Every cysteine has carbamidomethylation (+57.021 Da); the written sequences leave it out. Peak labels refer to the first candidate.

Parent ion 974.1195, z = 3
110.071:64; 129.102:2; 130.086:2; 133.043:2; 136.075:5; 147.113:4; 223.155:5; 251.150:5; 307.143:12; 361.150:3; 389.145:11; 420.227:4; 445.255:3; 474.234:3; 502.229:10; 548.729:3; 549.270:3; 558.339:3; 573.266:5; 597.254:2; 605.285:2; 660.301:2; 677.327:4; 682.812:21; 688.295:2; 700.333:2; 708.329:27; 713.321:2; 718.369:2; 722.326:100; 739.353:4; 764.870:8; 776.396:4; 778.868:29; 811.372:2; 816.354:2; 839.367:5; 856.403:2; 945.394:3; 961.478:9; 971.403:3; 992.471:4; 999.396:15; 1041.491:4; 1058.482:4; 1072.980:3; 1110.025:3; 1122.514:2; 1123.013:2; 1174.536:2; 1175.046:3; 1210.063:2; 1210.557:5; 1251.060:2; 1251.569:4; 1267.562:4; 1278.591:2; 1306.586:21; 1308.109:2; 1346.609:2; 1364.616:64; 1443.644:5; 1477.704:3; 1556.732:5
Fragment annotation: y1 +K 147.113; y2 +C 307.143; y3 +L 420.227; y4 +E 549.270; y5 +Q 677.327; y6 +V 776.396; y8 +SE 992.471; y11 +GSM 1267.562; y12 +P 1364.616; y12²⁺ 682.812; y13 +I 1477.704; y13²⁺ 739.353; y17²⁺ 961.478; y18²⁺ +C 1041.491; y19²⁺ +H 1110.025; y20²⁺ +E 1174.536; y21²⁺ +A 1210.063; b3 +[-17.0265]-QNY 389.145; b4 +L 502.229; b5 +A 573.266; b7 +EH 839.367; b8 +C 999.396; b9²⁺ +P 548.729; b10²⁺ +P 597.254; b11 +L 1306.586; b12 +H 1443.644; b12²⁺ 722.326; b13 +I 1556.732; b13²⁺ 778.868; b19²⁺ 1072.980; b20²⁺ +V 1122.514; b22²⁺ +QE 1251.060; y1-H2O 129.102; y1-NH3 130.086; y5-NH3 660.301; y12-H2O 1346.609; b12-H2O²⁺ 713.321; a3 361.150; a4 474.234; a7 811.372; a8 971.403; a11 1278.591; int(LH-CO) 223.155; int(LH) 251.150; int(PPLH) 445.255; int(PPLHI) 558.339; immonium H 110.071; immonium C(cam) 133.043; immonium Y 136.075; b20²⁺ isotope 1123.013; y20²⁺ isotope 1175.046; y21²⁺ isotope 1210.557; b22²⁺ isotope 1251.569
Best hit: [-17.0265]-QNYLAEHCPPLHIPGSMSEVQELCK, high, 99%
Explained intensity: 90%
Bonds covered: 19 of 24
Source protein: Troponin I, fast skeletal muscle (TNNI2, P48788)
Protein positions: 42-66
Protein's organism: Homo sapiens
Stretches of unproven order: Q1-Y3, G15-M17, S18-E19

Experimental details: Taxonomy: Homo sapiens. Sample conditions: method: strong cation exchange fractionation; extract: strong cation exchange peptide fraction; fraction: SCX fraction X. Proteins were cut into peptides with trypsin. Dissociation method: HCD.